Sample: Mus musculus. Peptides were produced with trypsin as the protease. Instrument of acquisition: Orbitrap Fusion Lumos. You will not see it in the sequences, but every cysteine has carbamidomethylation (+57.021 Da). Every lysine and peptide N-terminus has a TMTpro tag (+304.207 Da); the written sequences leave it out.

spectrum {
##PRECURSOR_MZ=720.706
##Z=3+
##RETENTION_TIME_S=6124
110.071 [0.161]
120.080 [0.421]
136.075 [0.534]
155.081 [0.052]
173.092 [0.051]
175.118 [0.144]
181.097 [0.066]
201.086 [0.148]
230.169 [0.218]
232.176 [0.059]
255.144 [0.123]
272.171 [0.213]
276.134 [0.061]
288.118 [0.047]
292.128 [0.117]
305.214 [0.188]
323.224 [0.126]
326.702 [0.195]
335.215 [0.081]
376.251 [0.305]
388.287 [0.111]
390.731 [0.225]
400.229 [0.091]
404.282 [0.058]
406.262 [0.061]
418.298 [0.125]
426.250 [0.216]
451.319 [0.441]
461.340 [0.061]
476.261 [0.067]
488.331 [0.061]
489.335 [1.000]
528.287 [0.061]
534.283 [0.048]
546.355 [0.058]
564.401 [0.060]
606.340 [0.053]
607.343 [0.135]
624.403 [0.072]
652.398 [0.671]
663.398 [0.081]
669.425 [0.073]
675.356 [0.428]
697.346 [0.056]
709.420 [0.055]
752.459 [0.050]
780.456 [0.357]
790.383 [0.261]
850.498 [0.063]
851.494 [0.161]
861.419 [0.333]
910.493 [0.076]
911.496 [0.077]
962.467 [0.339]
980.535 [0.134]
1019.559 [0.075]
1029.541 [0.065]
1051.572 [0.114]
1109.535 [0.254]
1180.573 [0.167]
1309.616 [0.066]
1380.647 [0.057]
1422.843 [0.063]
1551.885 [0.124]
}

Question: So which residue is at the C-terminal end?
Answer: Arginine [R].

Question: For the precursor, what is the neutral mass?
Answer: Multiplying (m/z − 1.00728) by 3 gives a neutral mass of 2159.096 Da.

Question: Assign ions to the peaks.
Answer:
175.118  y1
272.171  y2
400.229  y3
528.287  y4
675.356  y5
790.383  y6
861.419  y7
962.467  y8
1109.535  y9
1180.573  y10
1309.616  y11
1380.647  y12
376.251  b1
489.335  b2
652.398  b3
780.456  b4
851.494  b5
980.535  b6
1051.572  b7
255.144  y2-NH3
461.340  a2
624.403  a3
752.459  a4
155.081  internal TA-H2O
173.092  internal TA
201.086  internal AE
276.134  internal FQ
288.118  internal TAD
292.128  internal YQ
120.080  Imm-F
136.075  Imm-Y
305.214  intact tag

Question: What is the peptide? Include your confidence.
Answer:
  ALYQAEAFTADFQQPR (99%)

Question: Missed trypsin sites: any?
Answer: No.

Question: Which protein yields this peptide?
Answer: Serine (or cysteine) peptidase inhibitor, clade A, member 3N (Serpina3n, G3X8T9), residues 157 to 172.

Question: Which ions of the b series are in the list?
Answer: b1, b2, b3, b4, b5, b6 and b7.